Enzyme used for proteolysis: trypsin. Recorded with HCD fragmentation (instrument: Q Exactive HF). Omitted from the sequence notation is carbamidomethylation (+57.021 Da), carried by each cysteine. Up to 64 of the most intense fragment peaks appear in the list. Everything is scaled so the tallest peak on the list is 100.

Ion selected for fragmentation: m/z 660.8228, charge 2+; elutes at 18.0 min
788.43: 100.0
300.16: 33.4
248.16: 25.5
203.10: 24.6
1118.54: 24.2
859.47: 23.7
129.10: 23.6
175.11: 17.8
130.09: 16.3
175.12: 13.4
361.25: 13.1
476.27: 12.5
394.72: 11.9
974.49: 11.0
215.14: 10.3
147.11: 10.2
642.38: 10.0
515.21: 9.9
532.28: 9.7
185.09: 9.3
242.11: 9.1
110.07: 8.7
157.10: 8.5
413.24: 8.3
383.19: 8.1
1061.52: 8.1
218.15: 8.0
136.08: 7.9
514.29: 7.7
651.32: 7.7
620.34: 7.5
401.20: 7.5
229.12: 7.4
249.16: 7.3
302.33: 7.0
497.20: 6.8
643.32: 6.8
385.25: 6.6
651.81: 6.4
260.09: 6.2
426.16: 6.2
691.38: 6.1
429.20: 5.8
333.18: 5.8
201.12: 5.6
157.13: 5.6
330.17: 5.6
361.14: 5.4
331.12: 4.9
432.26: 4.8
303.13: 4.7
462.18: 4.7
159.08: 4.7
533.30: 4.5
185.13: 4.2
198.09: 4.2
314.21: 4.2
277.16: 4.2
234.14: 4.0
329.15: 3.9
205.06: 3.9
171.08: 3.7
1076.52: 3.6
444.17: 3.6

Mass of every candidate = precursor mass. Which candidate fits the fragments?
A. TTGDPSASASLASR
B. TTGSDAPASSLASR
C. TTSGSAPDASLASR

Select B (TTGSDAPASSLASR). Matched b and y ions stand at 7 for A, 13 for B and 6 for C.

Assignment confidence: 0.99
Assigned peaks: 175.12 y1, 333.18 y3, 533.30 y5, 620.34 y6, 691.38 y7, 788.43 y8, 394.72 y8++, 859.47 y9, 974.49 y10, 1061.52 y11, 1118.54 y12, 203.10 b2, 462.18 b5, 185.09 b2-H2O, 242.11 b3-H2O, 329.15 b4-H2O, 444.17 b5-H2O, 515.21 b6-H2O, 175.11 a2, 651.81 precursor-H2O++, 157.13 internal LA-CO, 159.08 internal TG, 185.13 internal LA, 201.12 internal SL, 260.09 internal GSD, 331.12 internal GSDA, 361.14 internal TGSD